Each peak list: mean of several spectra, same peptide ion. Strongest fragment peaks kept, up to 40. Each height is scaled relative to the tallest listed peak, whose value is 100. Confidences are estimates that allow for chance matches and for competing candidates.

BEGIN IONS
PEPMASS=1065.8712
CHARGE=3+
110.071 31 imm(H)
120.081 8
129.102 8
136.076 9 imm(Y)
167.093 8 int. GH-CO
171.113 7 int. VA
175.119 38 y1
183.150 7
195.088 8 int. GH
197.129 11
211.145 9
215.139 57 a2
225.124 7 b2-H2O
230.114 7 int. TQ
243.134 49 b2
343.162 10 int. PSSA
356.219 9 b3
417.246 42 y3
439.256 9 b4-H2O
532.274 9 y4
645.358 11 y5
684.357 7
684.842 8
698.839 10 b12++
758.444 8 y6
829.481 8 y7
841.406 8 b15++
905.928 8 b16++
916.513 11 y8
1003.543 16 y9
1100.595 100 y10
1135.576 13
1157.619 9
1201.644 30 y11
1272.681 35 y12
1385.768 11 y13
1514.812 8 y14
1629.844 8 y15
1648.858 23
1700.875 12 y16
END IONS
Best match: ELLTQM[Oxidation]GHLYGHVADELATPSSAILDIER (prob. 0.99)
Modifications: oxidation on M6
Explained intensity: 85%
Residues whose order the peaks leave open: E1-L2, T4-H12, I27-E28

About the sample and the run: Sampled organism(s): Escherichia coli. MS/MS fragmentation: HCD.